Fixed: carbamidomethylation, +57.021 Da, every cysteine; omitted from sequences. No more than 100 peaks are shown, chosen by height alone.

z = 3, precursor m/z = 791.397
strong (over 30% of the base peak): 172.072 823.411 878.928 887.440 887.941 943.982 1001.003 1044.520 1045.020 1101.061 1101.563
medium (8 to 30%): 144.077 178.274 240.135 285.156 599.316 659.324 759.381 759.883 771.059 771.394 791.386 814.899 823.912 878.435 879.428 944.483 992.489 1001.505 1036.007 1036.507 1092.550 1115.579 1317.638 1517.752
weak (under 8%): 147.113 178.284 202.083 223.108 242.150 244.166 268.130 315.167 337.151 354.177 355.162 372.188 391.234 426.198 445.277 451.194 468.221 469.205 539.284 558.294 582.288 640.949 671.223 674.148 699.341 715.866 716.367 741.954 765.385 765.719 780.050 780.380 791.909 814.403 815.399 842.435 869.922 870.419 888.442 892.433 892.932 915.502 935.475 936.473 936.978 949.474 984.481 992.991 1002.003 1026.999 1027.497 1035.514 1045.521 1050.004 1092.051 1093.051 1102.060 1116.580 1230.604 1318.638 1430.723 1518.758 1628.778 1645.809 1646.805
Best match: [Carbamyl]-QISNLQQSISDAEQRGENALK (prob. 85%)
Bond coverage: 14 of 20
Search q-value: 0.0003
Protein: Keratin, type II cytoskeletal 1 (KRT1, P04264)
Position in protein: 418-438
Protein's organism: Homo sapiens
Stretches of unproven order: A12-E13, Q14-E17, N18-L20
Peak assignments:
m/z 1044.520: y19 2+
m/z 1045.020: y19 2+ isotope
m/z 1101.563: y20 2+ isotope
m/z 1101.061: y20 2+
m/z 172.072: b1
m/z 887.440: y16 2+
m/z 1001.003: y18 2+
m/z 878.928: y16-NH3 2+
m/z 823.411: y15 2+
m/z 943.982: y17 2+
m/z 887.941: y16 2+ isotope
m/z 759.381: y14 2+
m/z 1001.505: y18 2+ isotope
m/z 944.483: y17 2+ isotope
m/z 823.912: y15 2+ isotope
m/z 1036.007: y19-NH3 2+
m/z 285.156: b2
m/z 1317.638: y12
m/z 1036.507: y19-NH3 2+ isotope
m/z 814.899: y15-NH3 2+
m/z 759.883: y14 2+ isotope
m/z 144.077: a1
m/z 659.324: y12 2+
m/z 878.435: y16-H2O 2+
m/z 879.428: y16-NH3 2+ isotope
m/z 1092.550: y20-NH3 2+
m/z 1115.579: y10
m/z 1517.752: y14
m/z 599.316: b5
m/z 992.489: y18-NH3 2+
m/z 1093.051: y20-NH3 2+ isotope
m/z 814.403: y15-H2O 2+
m/z 715.866: y13 2+
m/z 815.399: y15-NH3 2+ isotope
m/z 355.162: b3-NH3
m/z 1318.638: y12 isotope
m/z 147.113: y1
m/z 315.167: internal-ISN
m/z 582.288: b5-NH3
m/z 915.502: y8
m/z 992.991: y18-NH3 2+ isotope
m/z 1518.758: y14 isotope
m/z 1035.514: y19-H2O 2+
m/z 372.188: b3
m/z 1645.809: y15
m/z 558.294: y10 2+
m/z 468.221: b4-H2O
m/z 242.150: internal-LQ
m/z 1430.723: y13
m/z 716.367: y13 2+ isotope
m/z 268.130: b2-NH3
m/z 445.277: y4
m/z 1045.521: y19 2+ 2nd isotope
m/z 469.205: b4-NH3
m/z 1628.778: y15-NH3
m/z 1116.580: y10 isotope
m/z 1230.604: y11
m/z 888.442: y16 2+ 2nd isotope
m/z 935.475: y17-NH3 2+
m/z 1002.003: y18 2+ 2nd isotope
m/z 354.177: b3-H2O
m/z 1092.051: y20-H2O 2+
m/z 202.083: internal-SN
m/z 1102.060: y20 2+ 2nd isotope
m/z 1646.805: y15 isotope

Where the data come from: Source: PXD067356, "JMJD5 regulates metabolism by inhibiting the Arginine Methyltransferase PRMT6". Species in the dataset: Homo sapiens and Mus musculus. Sample conditions: genotype: JMJD5 catalytically dead mutant. Enzymatic digestion was performed using trypsin. The peptide ions were fragmented by HCD; the mass spectrometer was Orbitrap Fusion Lumos.